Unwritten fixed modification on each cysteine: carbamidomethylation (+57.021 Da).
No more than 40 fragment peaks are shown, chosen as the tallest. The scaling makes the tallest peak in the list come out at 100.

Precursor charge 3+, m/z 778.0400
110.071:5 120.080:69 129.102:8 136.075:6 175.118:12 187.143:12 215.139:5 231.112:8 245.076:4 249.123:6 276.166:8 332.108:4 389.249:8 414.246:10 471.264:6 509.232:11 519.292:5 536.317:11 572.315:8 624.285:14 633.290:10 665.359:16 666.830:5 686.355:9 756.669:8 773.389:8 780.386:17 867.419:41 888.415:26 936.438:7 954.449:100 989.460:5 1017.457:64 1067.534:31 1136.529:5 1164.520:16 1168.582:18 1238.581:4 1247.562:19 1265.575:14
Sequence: RGTVGTNSDEFTLSSDEFITR (0.99)
Modified residues: none | Elemental formula: C98H154N28O38 | Calculated monoisotopic mass: 2331.0979 Da | Precursor error: +0.1 ppm | Residues the ladder does not order: R1-V4
Assignments: 175.12 y1, 276.17 y2, 389.25 y3, 536.32 y4, 665.36 y5, 780.39 y6, 867.42 y7, 954.45 y8, 1067.53 y9, 1168.58 y10, 414.25 b4, 471.26 b5, 572.32 b6, 686.36 b7, 773.39 b8, 888.42 b9, 1017.46 b10, 509.23 b10^2+, 1164.52 b11, 1265.58 b12, 633.29 b12^2+, 519.29 y4-17, 936.44 y8-18, 1247.56 b12-18, 624.29 b12-18^2+, 989.46 a10, 1136.53 a11, 187.14 internal TL-28, 215.14 internal TL, 231.11 internal FT-18, 245.08 internal DE, 249.12 internal FT, 332.11 internal SDE, 120.08 Imm-F

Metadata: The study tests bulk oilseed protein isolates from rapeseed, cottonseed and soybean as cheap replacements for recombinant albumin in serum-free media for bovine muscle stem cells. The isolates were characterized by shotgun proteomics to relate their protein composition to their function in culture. Sample details: organism: Brassica napus; material: rapeseed protein isolate; extract: alkaline extraction, acid precipitation, soluble at pH 7.2, ultrafiltration 3 kDa. Cleavage enzyme: trypsin. The measurements used Orbitrap Exploris 480 as the mass spectrometer and HCD for fragmentation.